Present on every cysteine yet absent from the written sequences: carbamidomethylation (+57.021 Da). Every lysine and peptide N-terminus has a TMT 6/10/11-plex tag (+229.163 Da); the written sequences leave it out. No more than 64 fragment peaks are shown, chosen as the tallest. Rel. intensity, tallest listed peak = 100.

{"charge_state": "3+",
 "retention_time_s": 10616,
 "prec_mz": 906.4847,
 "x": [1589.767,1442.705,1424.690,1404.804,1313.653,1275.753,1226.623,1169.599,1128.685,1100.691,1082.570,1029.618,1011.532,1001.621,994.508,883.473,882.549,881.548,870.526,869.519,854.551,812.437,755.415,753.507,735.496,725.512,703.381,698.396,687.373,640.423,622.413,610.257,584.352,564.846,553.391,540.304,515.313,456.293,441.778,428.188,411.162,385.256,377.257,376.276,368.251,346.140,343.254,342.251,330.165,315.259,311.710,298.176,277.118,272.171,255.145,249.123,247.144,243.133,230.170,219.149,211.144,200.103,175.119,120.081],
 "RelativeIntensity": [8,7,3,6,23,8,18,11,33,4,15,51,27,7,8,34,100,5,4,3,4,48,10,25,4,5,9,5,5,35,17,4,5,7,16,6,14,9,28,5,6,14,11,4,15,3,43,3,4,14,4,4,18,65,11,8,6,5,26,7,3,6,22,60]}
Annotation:
y_1 +R 175.119
y_2 +P 272.171
y_3 +L 385.256
y_4 +A 456.293
y_5 +Q 584.352
y_6 +N 698.396
y_7 +G 755.415
y_8 +G 812.437
y_9 +A 883.473
y_10 +Q 1011.532
y_11 +A 1082.570
y_12 +S 1169.599
y_13 +G 1226.623
y_14 +S 1313.653
y_15 +E 1442.705
y_16 +F 1589.767
b_1 +I 343.254
b_3 +PI 553.391
b_4 +S 640.423
b_5 +I 753.507
b_6 +E 882.549
b_7 +F 1029.618
b_8 +V 1128.685
b_9 +F 1275.753
b_10 +E 1404.804
y_2-NH3 255.145
y_10-NH3 994.508
y_15-H2O 1424.690
b_4-H2O 622.413
b_5-H2O 735.496
a_1 315.259
a_5 725.512
a_6 854.551
a_7 1001.621
a_8 1100.691
internal AQ 200.103
internal PI 211.144
internal FV-CO 219.149
internal IE 243.133
internal FV 247.144
internal EF-CO 249.123
internal EF 277.118
internal PIS 298.176
internal SIE 330.165
internal PISIE 540.304
internal PISIEF 687.373
imm F 120.081
cleaved tag 230.170
Sequence: IPISIEFVFESGSAQAGGNQALPR
Est. probability: 0.99
Other candidates: -
Calculated mass: 2716.4387 Da
Precursor mass error: -2.4 ppm
Bonds covered: 22 of 23
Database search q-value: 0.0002
Source protein: Mannosyl-oligosaccharide glucosidase (MOGS, Q13724)
Residues: 328-351
Organism: Homo sapiens
Order not fixed by the main ion series: P2-I3

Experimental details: Organism of origin: Homo sapiens. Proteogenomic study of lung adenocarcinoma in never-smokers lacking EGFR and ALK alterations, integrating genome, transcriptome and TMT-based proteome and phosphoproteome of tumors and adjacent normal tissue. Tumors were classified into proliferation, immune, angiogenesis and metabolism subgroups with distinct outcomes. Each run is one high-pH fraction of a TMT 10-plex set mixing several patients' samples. Recorded for this sample: material: lung tissue; clinical group: never-smoker lung adenocarcinoma without EGFR or ALK alteration; extract: tryptic peptides, high-pH reversed-phase fraction, global proteome; fraction: 19. Proteins were cut into peptides with trypsin. Spectra were acquired by HCD fragmentation; the instrument was Q Exactive.